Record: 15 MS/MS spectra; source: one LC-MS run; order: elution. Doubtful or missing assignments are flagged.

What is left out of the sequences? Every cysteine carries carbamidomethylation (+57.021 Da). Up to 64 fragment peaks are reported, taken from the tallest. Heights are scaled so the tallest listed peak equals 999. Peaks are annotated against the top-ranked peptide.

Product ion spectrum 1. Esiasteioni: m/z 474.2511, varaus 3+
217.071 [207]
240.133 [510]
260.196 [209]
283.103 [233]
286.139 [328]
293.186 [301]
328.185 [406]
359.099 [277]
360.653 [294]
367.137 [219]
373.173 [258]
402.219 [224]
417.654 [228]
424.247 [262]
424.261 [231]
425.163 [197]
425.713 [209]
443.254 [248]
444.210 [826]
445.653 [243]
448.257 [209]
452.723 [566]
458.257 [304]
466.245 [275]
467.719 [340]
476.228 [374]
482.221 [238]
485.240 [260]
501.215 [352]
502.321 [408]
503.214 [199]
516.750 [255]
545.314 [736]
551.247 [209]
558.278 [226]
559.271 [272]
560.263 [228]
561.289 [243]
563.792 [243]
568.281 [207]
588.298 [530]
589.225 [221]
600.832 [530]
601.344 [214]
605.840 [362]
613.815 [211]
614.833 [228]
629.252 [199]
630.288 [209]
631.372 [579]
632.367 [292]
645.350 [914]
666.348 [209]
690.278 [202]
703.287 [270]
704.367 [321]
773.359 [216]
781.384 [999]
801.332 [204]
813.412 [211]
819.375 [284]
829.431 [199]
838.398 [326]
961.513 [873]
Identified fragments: 260.196 [y2 +LK], 502.321 [y4 +EI], 631.372 [y5 +E], 961.513 [y8 +DSK], 545.314 [y9++ +K], 645.350 [y11++ +AE], 600.832 [y10-H2O++], 773.359 [b7-NH3], 373.173 [internal-EKD], 444.210 [internal-AEKD]
Candidate sequences: {"MAEKDSKEEILK": "firm"}
Modified residues: none; Mass error: +2.5 ppm; Precursor neutral mass: 1419.731 Da

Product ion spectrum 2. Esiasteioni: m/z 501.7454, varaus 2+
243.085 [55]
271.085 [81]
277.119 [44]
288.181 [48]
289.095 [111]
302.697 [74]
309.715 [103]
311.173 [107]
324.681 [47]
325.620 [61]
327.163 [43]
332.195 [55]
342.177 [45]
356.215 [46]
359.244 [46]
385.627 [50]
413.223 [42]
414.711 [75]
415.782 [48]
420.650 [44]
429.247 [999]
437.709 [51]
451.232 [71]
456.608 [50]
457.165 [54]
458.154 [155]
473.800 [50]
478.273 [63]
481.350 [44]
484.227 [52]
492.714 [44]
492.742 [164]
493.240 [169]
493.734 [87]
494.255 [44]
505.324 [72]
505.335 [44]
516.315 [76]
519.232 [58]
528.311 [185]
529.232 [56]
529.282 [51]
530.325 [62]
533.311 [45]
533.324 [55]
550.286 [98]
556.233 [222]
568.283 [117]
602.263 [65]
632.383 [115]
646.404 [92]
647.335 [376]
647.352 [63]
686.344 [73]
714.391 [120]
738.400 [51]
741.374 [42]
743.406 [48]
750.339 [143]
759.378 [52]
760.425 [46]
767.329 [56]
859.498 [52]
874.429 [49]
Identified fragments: 332.195 [y3 +NAK], 429.247 [y4 +P], 528.311 [y5 +V], 714.391 [y6 +W], 874.429 [y7 +C], 437.709 [y7++], 289.095 [b2 +QC], 271.085 [b2-H2O], 457.165 [b3-H2O], 458.154 [b3-NH3], 556.233 [b4-H2O], 767.329 [b6-H2O], 492.742 [parent-H2O++], 493.240 [parent-NH3++], 311.173 [internal-VPN]
Candidate sequences: {"QCWVPNAK": "firm"}
Modified residues: only the fixed ones; Mass error: +1.0 ppm; Precursor neutral mass: 1001.476 Da

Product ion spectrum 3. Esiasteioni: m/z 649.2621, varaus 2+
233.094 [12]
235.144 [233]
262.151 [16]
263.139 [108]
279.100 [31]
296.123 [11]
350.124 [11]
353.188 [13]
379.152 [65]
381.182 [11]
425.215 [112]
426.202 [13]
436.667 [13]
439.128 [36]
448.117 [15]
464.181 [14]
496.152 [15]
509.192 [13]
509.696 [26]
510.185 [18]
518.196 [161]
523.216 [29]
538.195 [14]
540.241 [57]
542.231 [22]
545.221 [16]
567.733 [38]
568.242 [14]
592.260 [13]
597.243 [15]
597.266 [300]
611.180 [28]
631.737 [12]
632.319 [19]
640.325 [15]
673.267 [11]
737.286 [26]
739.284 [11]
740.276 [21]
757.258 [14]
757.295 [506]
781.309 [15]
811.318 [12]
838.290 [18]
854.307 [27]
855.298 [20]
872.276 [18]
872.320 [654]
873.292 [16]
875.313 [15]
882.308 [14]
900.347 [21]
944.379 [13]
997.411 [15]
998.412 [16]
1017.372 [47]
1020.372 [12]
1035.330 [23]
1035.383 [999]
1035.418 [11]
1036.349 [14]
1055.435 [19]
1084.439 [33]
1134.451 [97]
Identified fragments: 262.151 [y2 +SR], 425.215 [y3 +Y], 540.241 [y4 +D], 597.266 [y5 +G], 757.295 [y6 +C], 379.152 [y6++], 872.320 [y7 +D], 436.667 [y7++], 1035.383 [y8 +Y], 518.196 [y8++], 1134.451 [y9 +V], 567.733 [y9++], 263.139 [b2 +YV], 426.202 [b3 +Y], 739.284 [y6-H2O], 854.307 [y7-H2O], 1017.372 [y8-H2O], 509.192 [y8-H2O++], 523.216 [b4-H2O], 740.276 [b6-H2O], 855.298 [b7-H2O], 235.144 [a2], 279.100 [internal-YD], 439.128 [internal-YDC], 448.117 [internal-DCGD], 496.152 [internal-YDCG], 538.195 [internal-VYDC]
Candidate sequences: {"YVYDCGDYSR": "firm"}
Modified residues: only the fixed ones; Mass error: +1.2 ppm; Precursor neutral mass: 1296.510 Da
Likely co-fragmented peptide: VISPYSAEDCR/2 at m/z 648.80, with 737.286 [y6], 900.347 [y7], 997.411 [y8], 1084.439 [y9]

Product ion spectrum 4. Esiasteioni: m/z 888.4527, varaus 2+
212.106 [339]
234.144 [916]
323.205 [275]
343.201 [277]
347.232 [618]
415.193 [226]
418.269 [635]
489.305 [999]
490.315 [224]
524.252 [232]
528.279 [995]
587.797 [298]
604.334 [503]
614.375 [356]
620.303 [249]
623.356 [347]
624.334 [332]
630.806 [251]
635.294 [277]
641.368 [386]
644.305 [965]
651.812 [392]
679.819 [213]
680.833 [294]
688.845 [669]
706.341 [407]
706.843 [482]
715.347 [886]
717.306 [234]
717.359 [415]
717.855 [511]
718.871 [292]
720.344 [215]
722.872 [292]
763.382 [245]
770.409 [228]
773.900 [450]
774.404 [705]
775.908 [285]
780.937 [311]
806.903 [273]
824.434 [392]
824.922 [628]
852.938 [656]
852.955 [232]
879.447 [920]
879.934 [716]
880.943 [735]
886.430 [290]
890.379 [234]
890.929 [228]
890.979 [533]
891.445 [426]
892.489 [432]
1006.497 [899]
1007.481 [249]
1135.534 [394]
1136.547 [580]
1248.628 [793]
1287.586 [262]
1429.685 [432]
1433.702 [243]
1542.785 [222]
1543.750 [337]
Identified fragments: 234.144 [y2 +SK], 347.232 [y3 +L], 418.269 [y4 +A], 489.305 [y5 +A], 604.334 [y6 +D], 1006.497 [y9 +DMR], 1135.534 [y10 +E], 1248.628 [y11 +L], 688.845 [y12++ +Q], 1433.702 [y13 +G], 717.359 [y13++], 773.900 [y14++ +L], 824.434 [y15++ +T], 852.938 [y16++ +G], 343.201 [b4], 528.279 [b6 +GQ], 641.368 [b7 +L], 770.409 [b8 +E], 1287.586 [b12], 644.305 [b12++], 679.819 [b13++ +A], 1429.685 [b14 +A], 715.347 [b14++], 1542.785 [b15 +L], 212.106 [b3-H2O], 623.356 [b7-H2O], 624.334 [b7-NH3], 635.294 [b12-H2O++], 706.341 [b14-H2O++], 763.382 [b15-NH3++], 879.447 [parent-H2O++], 879.934 [parent-NH3++], 706.843 [b14-H2O++ M+1], 717.855 [y13++ M+1], 774.404 [y14++ M+1]
Candidate sequences: {"AGTLGQLEDMRDAALSK": "firm"}
Modified residues: none; Mass error: +1.4 ppm; Precursor neutral mass: 1774.891 Da

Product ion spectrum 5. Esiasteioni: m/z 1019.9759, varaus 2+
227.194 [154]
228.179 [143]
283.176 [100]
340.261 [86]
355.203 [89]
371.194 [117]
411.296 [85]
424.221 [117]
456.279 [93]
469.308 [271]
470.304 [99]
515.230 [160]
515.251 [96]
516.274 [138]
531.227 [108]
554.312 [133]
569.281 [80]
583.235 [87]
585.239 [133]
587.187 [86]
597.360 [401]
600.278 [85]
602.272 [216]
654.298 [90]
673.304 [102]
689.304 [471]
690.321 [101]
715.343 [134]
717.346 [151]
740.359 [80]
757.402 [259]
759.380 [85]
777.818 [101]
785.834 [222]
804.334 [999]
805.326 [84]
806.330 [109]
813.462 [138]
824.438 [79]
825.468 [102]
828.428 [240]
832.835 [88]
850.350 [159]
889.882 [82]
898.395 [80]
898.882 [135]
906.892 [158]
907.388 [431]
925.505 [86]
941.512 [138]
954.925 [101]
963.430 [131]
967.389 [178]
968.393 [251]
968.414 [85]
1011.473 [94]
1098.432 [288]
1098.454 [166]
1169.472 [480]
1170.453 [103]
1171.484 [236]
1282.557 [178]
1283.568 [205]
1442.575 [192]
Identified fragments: 355.203 [y3 +HAK], 515.230 [y4 +C], 602.272 [y5 +S], 689.304 [y6 +S], 804.334 [y7 +D], 967.389 [y8 +Y], 1098.432 [y9 +M], 1169.472 [y10 +A], 585.239 [y10++], 1282.557 [y11 +L], 1442.575 [y12 +C], 785.834 [y13++ +Q], 850.350 [y14++ +E], 906.892 [y15++ +L], 963.430 [y16++ +I], 340.261 [b3 +IIL], 469.308 [b4 +E], 597.360 [b5 +Q], 757.402 [b6 +C], 941.512 [b8 +LA], 954.925 [y16-NH3++], 740.359 [b6-NH3], 1011.473 [parent-NH3++], 371.194 [internal-LEQ], 531.227 [internal-LEQC], 1283.568 [y11 M+1]
Candidate sequences: {"IILEQCLAMYDSSCHAK": "firm"}
Modified residues: only the fixed ones; Mass error: +2.5 ppm; Precursor neutral mass: 2037.937 Da

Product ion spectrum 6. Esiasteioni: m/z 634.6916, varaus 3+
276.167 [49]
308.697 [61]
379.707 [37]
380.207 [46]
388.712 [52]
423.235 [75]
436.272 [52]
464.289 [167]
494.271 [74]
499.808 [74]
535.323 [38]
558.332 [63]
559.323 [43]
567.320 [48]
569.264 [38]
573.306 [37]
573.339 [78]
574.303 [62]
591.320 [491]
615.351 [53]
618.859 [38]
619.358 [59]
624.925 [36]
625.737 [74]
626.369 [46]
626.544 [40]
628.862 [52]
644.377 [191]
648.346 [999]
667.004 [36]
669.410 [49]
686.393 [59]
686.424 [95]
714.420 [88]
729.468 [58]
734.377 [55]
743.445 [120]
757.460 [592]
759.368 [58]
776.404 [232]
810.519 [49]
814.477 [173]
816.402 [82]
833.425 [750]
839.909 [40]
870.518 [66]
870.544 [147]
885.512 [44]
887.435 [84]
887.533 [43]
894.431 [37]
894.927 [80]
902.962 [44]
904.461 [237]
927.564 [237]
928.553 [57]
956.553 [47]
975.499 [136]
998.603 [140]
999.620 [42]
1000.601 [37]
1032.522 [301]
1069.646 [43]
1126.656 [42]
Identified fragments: 276.167 [y2 +TR], 423.235 [y3 +F], 494.271 [y4 +A], 591.320 [y5 +P], 648.346 [y6 +G], 776.404 [y7 +Q], 833.425 [y8 +G], 904.461 [y9 +A], 975.499 [y10 +A], 1032.522 [y11 +G], 573.306 [y12++ +I], 644.377 [b6], 757.460 [b7 +L], 870.544 [b8 +I], 927.564 [b9 +G], 464.289 [b9++], 998.603 [b10 +A], 499.808 [b10++], 1069.646 [b11 +A], 535.323 [b11++], 1126.656 [b12 +G], 574.303 [y5-NH3], 816.402 [y8-NH3], 887.435 [y9-NH3], 626.369 [b6-H2O], 618.859 [b13-H2O++], 729.468 [a7], 558.332 [internal-PSFLI], 615.351 [internal-PSFLIG]
Candidate sequences: {"ALKPSFLIGAAGQGPAFTR": "firm"}
Modified residues: none; Mass error: +0.3 ppm; Precursor neutral mass: 1901.053 Da

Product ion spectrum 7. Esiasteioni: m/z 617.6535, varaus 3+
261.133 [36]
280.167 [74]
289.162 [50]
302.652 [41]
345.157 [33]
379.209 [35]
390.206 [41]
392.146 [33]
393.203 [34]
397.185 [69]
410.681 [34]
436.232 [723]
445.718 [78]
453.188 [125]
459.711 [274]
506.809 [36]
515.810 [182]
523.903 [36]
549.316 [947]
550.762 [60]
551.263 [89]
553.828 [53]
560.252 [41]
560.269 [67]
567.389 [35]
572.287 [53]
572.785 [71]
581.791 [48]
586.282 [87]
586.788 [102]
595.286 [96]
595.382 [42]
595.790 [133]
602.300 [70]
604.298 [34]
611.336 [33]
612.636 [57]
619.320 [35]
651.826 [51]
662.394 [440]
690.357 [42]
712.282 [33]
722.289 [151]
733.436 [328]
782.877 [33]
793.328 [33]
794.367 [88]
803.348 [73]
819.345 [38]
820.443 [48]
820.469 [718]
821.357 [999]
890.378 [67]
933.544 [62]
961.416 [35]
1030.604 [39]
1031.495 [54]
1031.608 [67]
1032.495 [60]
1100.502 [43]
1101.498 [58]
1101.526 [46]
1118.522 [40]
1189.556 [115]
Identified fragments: 289.162 [y3 +GGR], 436.232 [y4 +F], 549.316 [y5 +I], 662.394 [y6 +I], 733.436 [y7 +A], 820.469 [y8 +S], 933.544 [y9 +I], 1030.604 [y10 +P], 515.810 [y10++], 453.188 [b3 +WEH], 722.289 [b6 +PDG], 821.357 [b7 +V], 459.711 [b8++ +P], 1031.495 [b9 +I], 1118.522 [b10 +S], 1189.556 [b11 +A], 595.286 [b11++], 651.826 [b12++ +I], 803.348 [b7-H2O], 1100.502 [b10-H2O], 550.762 [b10-H2O++], 586.282 [b11-H2O++], 595.382 [internal-PISAII], 586.788 [b11-H2O++ M+1], 595.790 [b11++ M+1], 1032.495 [b9 M+1], 1101.498 [b10-H2O M+1]
Candidate sequences: {"WEHPDGVPISAIIFGGR": "firm"}
Modified residues: none; Mass error: -4.8 ppm; Precursor neutral mass: 1849.939 Da

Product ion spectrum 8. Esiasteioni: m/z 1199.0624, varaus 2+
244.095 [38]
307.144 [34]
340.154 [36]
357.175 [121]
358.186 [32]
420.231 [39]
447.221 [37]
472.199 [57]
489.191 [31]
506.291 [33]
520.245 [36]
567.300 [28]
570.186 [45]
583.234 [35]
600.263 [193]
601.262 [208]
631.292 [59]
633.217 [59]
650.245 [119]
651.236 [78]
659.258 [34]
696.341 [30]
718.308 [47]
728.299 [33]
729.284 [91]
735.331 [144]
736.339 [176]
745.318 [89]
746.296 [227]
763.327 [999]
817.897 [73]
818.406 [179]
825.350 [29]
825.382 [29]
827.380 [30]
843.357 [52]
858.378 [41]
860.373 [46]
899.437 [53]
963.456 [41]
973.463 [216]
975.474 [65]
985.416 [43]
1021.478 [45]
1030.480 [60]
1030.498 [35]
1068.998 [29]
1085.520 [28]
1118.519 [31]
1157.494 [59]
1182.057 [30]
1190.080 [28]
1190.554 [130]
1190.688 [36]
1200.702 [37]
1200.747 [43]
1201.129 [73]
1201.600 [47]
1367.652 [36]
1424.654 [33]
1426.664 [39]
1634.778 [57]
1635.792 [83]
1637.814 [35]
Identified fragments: 307.144 [y2 +CK], 420.231 [y3 +I], 567.300 [y4 +F], 696.341 [y5 +E], 825.382 [y6 +E], 985.416 [y7 +C], 1157.494 [y9 +AT], 1367.652 [y11 +PL], 1424.654 [y12 +G], 1634.778 [y14 +PI], 817.897 [y14++], 899.437 [y15++ +Y], 963.456 [y16++ +Q], 244.095 [b2 +NE], 357.175 [b3 +I], 472.199 [b4 +D], 600.263 [b5 +Q], 763.327 [b6 +Y], 860.373 [b7 +P], 973.463 [b8 +I], 1030.480 [b9 +G], 1068.998 [y18-NH3++], 340.154 [b3-NH3], 583.234 [b5-NH3], 745.318 [b6-H2O], 746.296 [b6-NH3], 843.357 [b7-NH3], 735.331 [a6], 1190.554 [parent-NH3++], 520.245 [internal-IDQY], 1635.792 [y14 M+1]
Candidate sequences: {"NEIDQYPIGPLATCEEFICK": "tentative", "NEIDQYPIGPIATCEEFICK": "tentative"}
Precursor neutral mass: 2396.110 Da

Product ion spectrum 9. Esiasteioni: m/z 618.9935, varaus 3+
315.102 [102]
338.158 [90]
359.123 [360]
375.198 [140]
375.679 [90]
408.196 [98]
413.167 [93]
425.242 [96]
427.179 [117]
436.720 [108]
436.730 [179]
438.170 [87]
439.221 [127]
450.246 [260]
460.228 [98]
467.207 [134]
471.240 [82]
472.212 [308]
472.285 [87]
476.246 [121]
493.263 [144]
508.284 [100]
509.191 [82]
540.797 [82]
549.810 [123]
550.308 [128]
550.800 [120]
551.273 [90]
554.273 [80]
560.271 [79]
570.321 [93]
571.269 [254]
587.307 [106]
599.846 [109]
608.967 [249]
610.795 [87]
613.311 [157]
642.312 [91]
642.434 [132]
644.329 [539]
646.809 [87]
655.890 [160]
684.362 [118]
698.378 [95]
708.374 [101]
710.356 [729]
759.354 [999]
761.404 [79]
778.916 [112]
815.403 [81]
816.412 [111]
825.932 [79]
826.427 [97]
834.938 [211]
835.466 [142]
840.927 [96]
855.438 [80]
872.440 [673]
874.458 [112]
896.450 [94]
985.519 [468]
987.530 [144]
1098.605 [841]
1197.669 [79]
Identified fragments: 450.246 [y3 +QFR], 587.307 [y4 +H], 644.329 [y5 +G], 759.354 [y6 +D], 872.440 [y7 +I], 436.720 [y7++], 985.519 [y8 +L], 493.263 [y8++], 1098.605 [y9 +L], 549.810 [y9++], 1197.669 [y10 +V], 655.890 [y11++ +L], 834.938 [y14++ +NDE], 840.927 [b15++], 540.797 [y9-H2O++], 825.932 [y14-H2O++], 826.427 [y14-NH3++], 613.311 [parent-NH3+++], 359.123 [internal-NDE], 438.170 [internal-DGHQ], 550.308 [y9++ M+1]
Candidate sequences: {"SVNDELVLLIDGHQFR": "firm"}
Modified residues: none; Mass error: -2.6 ppm; Precursor neutral mass: 1853.959 Da

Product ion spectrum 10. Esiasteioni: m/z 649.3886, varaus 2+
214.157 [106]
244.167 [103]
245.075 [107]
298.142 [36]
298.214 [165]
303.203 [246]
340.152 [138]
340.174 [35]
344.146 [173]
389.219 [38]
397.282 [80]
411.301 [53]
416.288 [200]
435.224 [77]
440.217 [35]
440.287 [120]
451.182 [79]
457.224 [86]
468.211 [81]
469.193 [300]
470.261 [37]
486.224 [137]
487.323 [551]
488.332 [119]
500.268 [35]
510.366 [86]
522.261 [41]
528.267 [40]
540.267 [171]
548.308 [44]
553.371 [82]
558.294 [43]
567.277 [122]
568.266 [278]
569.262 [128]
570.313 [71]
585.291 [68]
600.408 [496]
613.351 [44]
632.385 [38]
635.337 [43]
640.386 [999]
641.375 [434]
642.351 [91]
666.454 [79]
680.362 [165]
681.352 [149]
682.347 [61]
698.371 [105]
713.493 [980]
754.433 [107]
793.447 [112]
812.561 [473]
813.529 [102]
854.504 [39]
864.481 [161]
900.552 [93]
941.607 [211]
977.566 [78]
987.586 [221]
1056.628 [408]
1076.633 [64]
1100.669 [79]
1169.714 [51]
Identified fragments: 303.203 [y3 +VGK], 416.288 [y4 +L], 487.323 [y5 +A], 600.408 [y6 +I], 713.493 [y7 +I], 812.561 [y8 +V], 941.607 [y9 +E], 1056.628 [y10 +D], 1169.714 [y11 +L], 486.224 [b4], 585.291 [b5 +V], 698.371 [b6 +I], 340.152 [b3-NH3], 468.211 [b4-H2O], 469.193 [b4-NH3], 567.277 [b5-H2O], 568.266 [b5-NH3], 680.362 [b6-H2O], 681.352 [b6-NH3], 793.447 [b7-H2O], 864.481 [b8-H2O], 977.566 [b9-H2O], 1076.633 [b10-H2O], 214.157 [a2], 640.386 [parent-H2O++], 245.075 [internal-DE], 298.214 [internal-IIA], 344.146 [internal-DEV], 397.282 [internal-VIIA]
Candidate sequences: {"QLDEVIIALVGK": "firm"}
Modified residues: none; Mass error: -2.0 ppm; Precursor neutral mass: 1296.763 Da

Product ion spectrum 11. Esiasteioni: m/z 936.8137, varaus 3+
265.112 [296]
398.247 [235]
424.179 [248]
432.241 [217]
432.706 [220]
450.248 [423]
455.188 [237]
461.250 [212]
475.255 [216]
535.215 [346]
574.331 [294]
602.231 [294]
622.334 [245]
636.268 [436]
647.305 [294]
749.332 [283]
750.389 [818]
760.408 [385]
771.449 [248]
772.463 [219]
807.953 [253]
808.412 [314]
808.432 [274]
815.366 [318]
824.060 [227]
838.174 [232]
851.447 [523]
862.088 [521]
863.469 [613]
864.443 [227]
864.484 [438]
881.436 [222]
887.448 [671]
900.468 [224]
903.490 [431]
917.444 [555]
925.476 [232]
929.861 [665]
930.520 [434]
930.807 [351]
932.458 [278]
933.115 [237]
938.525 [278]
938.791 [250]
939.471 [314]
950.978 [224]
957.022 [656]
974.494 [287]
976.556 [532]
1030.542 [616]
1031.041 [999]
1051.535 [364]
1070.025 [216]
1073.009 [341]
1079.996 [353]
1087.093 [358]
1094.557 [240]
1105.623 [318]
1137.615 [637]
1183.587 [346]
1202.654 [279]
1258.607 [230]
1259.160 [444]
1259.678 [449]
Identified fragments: 450.248 [y3 +FQR], 622.334 [y5 +TA], 750.389 [y6 +Q], 863.469 [y7 +L], 432.241 [y7++], 976.556 [y8 +I], 900.468 [y16++], 957.022 [y17++ +L], 1030.542 [y18++ +F], 1087.093 [y19++ +I], 1137.615 [y20++ +T], 535.215 [b4], 636.268 [b5 +T], 749.332 [b6 +I], 930.807 [parent-H2O+++], 1031.041 [y18++ M+1]
Candidate sequences: {"YENQTIFLVSHGDSLQILQTAFQR": "good"}
Modified residues: none; Mass error: -1.8 ppm; Precursor neutral mass: 2807.419 Da

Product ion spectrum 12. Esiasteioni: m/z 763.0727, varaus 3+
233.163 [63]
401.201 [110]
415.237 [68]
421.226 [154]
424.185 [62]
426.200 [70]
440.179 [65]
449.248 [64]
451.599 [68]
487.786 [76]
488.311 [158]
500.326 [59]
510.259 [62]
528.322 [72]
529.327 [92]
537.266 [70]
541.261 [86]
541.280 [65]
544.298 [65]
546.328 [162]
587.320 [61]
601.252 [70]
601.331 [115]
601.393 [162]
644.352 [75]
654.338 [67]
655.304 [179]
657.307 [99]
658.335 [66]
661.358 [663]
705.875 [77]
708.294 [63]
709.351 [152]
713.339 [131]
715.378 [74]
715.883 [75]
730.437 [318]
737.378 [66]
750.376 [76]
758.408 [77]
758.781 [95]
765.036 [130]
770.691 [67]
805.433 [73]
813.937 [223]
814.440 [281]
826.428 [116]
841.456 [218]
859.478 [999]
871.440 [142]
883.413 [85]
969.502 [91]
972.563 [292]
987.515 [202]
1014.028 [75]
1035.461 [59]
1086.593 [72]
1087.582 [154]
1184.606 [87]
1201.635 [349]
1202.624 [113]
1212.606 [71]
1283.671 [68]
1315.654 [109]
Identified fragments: 488.311 [y4], 601.393 [y5 +L], 730.437 [y6 +E], 859.478 [y7 +E], 972.563 [y8 +I], 1087.582 [y9 +D], 544.298 [y9++], 1201.635 [y10 +N], 813.937 [y14++], 871.440 [y15++ +D], 1014.028 [y18++ +ATL], 546.328 [b5], 661.358 [b6 +D], 758.408 [b7 +P], 987.515 [b9 +TQ], 1086.593 [b10 +V], 1315.654 [b12 +ND], 1184.606 [y10-NH3], 1283.671 [y11-NH3], 705.875 [y12-H2O++], 805.433 [y14-NH3++], 415.237 [b4-H2O], 528.322 [b5-H2O], 841.456 [b8-H2O], 969.502 [b9-H2O], 233.163 [a2], 401.201 [internal-ATLD], 655.304 [internal-PTQVND], 814.440 [y14++ M+1]
Candidate sequences: {"FLATLDPTQVNDIEELEVIK": "firm"}
Modified residues: none; Mass error: -1.4 ppm; Precursor neutral mass: 2286.196 Da

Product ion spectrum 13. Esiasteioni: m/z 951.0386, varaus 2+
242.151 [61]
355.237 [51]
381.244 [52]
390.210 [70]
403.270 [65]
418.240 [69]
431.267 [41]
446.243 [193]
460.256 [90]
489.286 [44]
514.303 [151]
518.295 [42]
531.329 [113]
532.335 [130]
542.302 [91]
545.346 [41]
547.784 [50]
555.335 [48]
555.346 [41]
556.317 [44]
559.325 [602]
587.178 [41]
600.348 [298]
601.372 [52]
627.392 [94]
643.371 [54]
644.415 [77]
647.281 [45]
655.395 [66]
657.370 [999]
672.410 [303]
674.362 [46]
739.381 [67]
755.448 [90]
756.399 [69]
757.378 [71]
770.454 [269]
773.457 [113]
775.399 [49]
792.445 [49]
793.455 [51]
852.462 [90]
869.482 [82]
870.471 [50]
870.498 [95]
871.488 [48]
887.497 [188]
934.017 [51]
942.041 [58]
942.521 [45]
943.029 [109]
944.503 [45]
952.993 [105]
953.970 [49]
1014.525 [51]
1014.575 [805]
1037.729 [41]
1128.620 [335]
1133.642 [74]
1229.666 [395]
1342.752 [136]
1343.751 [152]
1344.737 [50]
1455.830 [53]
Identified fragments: 390.210 [y3 +TNR], 600.348 [y5 +PL], 657.370 [y6 +G], 770.454 [y7 +I], 1014.575 [y9 +PF], 1128.620 [y10 +N], 1229.666 [y11 +T], 1342.752 [y12 +L], 1455.830 [y13 +L], 792.445 [y14++ +Q], 446.243 [b4], 559.325 [b5 +L], 672.410 [b6 +L], 773.457 [b7 +T], 887.497 [b8 +N], 542.302 [b5-NH3], 755.448 [b7-H2O], 869.482 [b8-H2O], 870.471 [b8-NH3], 531.329 [a5], 644.415 [a6], 942.041 [parent-H2O++], 942.521 [parent-NH3++], 242.151 [internal-QL], 355.237 [internal-QLL], 1343.751 [y12 M+1]
Candidate sequences: {"AFVQLLTNPFIGPLTNR": "firm"}
Modified residues: none; Mass error: +2.9 ppm; Precursor neutral mass: 1900.063 Da

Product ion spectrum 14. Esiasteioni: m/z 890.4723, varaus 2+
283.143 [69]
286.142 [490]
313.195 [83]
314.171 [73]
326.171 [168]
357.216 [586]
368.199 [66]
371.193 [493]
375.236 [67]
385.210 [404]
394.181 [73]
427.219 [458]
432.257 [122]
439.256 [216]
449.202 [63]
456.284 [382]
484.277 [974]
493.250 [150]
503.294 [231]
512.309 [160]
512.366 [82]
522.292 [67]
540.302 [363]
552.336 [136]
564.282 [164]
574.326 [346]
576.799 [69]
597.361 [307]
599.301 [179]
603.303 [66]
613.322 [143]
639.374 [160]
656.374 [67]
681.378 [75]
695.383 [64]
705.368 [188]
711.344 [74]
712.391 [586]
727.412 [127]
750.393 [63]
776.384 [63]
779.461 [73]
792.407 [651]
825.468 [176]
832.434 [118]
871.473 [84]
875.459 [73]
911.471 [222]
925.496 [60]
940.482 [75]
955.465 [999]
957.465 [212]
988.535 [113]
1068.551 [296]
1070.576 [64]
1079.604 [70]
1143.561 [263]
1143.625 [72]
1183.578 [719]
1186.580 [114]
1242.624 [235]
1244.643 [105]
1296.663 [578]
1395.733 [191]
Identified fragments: 375.236 [y3 +LSR], 432.257 [y4 +G], 503.294 [y5 +A], 574.326 [y6 +A], 792.407 [y8 +AM(ox)], 955.465 [y9 +Y], 1068.551 [y10 +I], 1183.578 [y11 +D], 1296.663 [y12 +I], 1395.733 [y13 +V], 286.142 [b3 +IGD], 385.210 [b4 +V], 484.277 [b5 +V], 597.361 [b6 +I], 712.391 [b7 +D], 825.468 [b8 +I], 988.535 [b9 +Y], 357.216 [a4], 456.284 [a5], 314.171 [internal-DVV], 371.193 [internal-GDVV]
Candidate sequences: {"IGDVVIDIYAM(ox)AAGLSR": "firm"}
Modified residues: oxidation on M11; Mass error: +3.6 ppm; Precursor neutral mass: 1778.930 Da

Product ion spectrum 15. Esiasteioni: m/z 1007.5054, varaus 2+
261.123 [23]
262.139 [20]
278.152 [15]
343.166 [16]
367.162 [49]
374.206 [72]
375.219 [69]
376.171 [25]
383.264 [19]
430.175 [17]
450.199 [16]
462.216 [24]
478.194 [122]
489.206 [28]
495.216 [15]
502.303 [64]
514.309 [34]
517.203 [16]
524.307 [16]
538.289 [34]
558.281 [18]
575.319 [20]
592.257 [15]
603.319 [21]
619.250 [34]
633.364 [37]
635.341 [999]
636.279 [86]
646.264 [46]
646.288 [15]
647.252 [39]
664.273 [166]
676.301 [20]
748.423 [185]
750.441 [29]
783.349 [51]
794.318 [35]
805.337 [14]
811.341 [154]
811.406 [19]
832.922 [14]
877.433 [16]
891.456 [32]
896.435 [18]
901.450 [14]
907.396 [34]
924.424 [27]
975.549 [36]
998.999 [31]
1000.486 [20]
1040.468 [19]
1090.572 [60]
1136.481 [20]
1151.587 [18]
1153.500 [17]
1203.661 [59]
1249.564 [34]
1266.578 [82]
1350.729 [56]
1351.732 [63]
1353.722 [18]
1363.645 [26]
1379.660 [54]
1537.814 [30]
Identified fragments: 262.139 [y2 +KD], 375.219 [y3 +L], 538.289 [y4 +Y], 635.341 [y5 +P], 748.423 [y6 +I], 975.549 [y8 +NI], 1090.572 [y9 +D], 1203.661 [y10 +I], 1350.729 [y11 +F], 478.194 [b4], 664.273 [b5 +W], 811.341 [b6 +F], 924.424 [b7 +I], 1153.500 [b9 +DN], 1266.578 [b10 +I], 1379.660 [b11 +I], 646.264 [b5-H2O], 647.252 [b5-NH3], 794.318 [b6-NH3], 907.396 [b7-NH3], 1249.564 [b10-NH3], 450.199 [a4], 636.279 [a5], 783.349 [a6], 896.435 [a7], 998.999 [parent-NH3++], 261.123 [internal-PY], 374.206 [internal-IPY], 430.175 [internal-DQW], 462.216 [internal-QWF], 502.303 [internal-PYLK], 517.203 [internal-SDQW], 1351.732 [y11 M+1]
Candidate sequences: {"FSDQWFIDNIIPYLKD": "firm"}
Modified residues: none; Mass error: +3.9 ppm; Precursor neutral mass: 2012.996 Da

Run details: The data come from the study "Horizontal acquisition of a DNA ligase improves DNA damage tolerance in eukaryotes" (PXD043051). The sample comes from Adineta vaga. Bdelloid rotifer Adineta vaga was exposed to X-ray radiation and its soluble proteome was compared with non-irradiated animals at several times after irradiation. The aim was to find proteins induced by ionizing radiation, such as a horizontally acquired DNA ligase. The enzyme used for digestion was trypsin. Spectra from timsTOF Pro.